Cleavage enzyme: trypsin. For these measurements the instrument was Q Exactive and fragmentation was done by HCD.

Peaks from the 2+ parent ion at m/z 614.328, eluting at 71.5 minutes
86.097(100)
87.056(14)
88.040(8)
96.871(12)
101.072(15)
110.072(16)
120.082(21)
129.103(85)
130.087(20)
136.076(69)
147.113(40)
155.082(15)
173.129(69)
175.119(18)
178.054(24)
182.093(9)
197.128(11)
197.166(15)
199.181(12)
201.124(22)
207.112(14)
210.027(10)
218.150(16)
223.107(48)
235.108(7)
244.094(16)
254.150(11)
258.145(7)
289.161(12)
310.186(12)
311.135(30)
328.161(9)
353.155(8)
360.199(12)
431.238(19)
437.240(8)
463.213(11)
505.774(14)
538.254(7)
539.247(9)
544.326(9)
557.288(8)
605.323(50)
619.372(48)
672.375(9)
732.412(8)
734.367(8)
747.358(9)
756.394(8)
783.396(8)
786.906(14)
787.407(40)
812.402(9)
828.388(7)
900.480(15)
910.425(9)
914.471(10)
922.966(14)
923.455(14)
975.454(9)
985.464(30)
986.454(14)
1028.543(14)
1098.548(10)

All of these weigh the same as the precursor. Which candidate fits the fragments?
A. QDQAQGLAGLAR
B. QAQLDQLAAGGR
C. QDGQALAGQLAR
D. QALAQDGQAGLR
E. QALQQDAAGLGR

B, peptide QAQLDQLAAGGR.

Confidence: secure, 99%
Annotated peaks: 86.097 (immonium L/I), 88.040 (immonium D), 101.072 (a1), 175.119 (y1), 182.093 (b2-H2O), 289.161 (y3), 311.135 (b3-NH3), 328.161 (b3), 360.199 (y4), 431.238 (y5), 505.774 (y10-H2O^2), 538.254 (b5-H2O), 539.247 (b5-NH3), 544.326 (y6), 605.323 (precursor-H2O^2), 672.375 (y7), 787.407 (y8), 900.480 (y9), 1028.543 (y10)
Another precursor seems to contribute: KINDFEYVAK (2+), giving 147.113 (y1), 218.150 (y2), 756.394 (y6), 910.425 (b7), 985.464 (y8), 1098.548 (y9)